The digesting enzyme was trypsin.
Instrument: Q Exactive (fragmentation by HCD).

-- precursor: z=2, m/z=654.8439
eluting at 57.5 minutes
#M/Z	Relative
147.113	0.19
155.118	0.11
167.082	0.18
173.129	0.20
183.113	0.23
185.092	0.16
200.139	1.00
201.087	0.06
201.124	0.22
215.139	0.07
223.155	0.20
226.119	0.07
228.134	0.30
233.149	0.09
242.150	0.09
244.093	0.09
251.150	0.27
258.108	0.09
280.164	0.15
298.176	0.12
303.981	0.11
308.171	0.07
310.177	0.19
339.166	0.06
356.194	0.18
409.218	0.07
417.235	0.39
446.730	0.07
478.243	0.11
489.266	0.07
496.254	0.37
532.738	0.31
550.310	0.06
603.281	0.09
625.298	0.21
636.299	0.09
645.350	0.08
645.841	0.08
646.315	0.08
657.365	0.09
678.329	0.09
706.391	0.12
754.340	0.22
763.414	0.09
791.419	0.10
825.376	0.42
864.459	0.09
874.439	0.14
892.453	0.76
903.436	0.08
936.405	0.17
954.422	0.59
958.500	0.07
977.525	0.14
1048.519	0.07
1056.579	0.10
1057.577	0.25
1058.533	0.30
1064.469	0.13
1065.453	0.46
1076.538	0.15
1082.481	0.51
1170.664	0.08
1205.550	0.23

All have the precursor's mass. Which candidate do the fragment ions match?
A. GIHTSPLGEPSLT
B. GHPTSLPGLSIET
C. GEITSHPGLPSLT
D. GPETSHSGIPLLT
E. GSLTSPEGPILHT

Choice A (GIHTSPLGEPSLT).

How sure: very strong, 99%
Identified fragments:
y2-H2O	215.139
y2	233.149
int SPL-H2O	280.164
int SPL	298.176
b3	308.171
b4	409.218
y4	417.235
b9²⁺	446.730
b5-H2O	478.243
b5	496.254
precursor-H2O²⁺	645.841
b7	706.391
b8	763.414
a9	864.459
b9-H2O	874.439
b9	892.453
b11-H2O	1058.533
b11	1076.538